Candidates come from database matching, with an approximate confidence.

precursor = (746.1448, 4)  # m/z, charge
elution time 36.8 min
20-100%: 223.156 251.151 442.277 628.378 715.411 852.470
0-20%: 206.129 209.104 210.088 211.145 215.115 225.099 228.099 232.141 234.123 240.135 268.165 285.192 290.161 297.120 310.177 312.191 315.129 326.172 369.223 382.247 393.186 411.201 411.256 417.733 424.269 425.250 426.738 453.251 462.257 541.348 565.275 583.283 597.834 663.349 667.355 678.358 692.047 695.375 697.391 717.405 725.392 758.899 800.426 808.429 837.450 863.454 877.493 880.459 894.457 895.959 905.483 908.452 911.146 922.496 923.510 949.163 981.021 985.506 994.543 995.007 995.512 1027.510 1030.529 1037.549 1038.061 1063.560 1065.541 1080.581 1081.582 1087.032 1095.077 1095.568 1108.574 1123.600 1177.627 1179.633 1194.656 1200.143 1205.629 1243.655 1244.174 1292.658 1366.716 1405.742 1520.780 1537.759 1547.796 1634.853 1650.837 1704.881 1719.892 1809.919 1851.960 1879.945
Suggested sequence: HIGSTSPLDNVRPAAVGDLSAAHSSVPLGR 99%
Molecular formula: C127H209N41O42 | Theoretical neutral mass: 2980.5479 Da | Share of listed intensity explained: 79% | Cleavages seen: 18 of 29
Peak annotations: 223.156 a2 | 715.411 y7 | 251.151 b2 | 442.277 y4 | 852.470 y8 | 628.378 y6 | 426.738 y8(2+) | 923.510 y9 | 1200.143 y24(2+) | 1081.582 y11 | 894.457 b18(2+) | 994.543 y10 | 417.733 y8-H2O(2+) | 425.250 y4-NH3 | 290.161 b3-H2O | 597.834 y12(2+) | 911.146 y28(3+) | 209.104 int(AH) | 1366.716 y14 | 225.099 int(HS) | 211.145 int(PL) | 1194.656 y12 | 880.459 a9 | 541.348 y5 | 697.391 y7-H2O | 326.172 int(PLD) | 240.135 int(PAA) | 1292.658 y13-NH3 | 1704.881 y18 | 800.426 y24(3+) | 1065.541 b22(2+) | 758.899 b15(2+) | 462.257 y9(2+) | 985.506 b20-H2O(2+) | 905.483 y9-H2O | 565.275 b6-H2O | 908.452 b9 | 692.047 y21(3+) | 922.496 y19-NH3(2+) | 232.141 y2 | 583.283 b6 | 1037.549 y21(2+) | 453.251 y9-H2O(2+) | 1177.627 y12-NH3 | 1243.655 y25(2+) | 1095.077 y22(2+) | 1063.560 y11-H2O | 808.429 b16(2+) | 663.349 b20(3+) | 268.165 int(PLG) | 424.269 y4-H2O | 411.201 int(HSSV) | 215.115 y2-NH3

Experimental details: The biological source of the sample is Homo sapiens. The sample: health: Merkel cell carcinoma; material: extracellular vesicles (exosomes) from cell culture; strain: MCC26. Precursors were fragmented using HCD.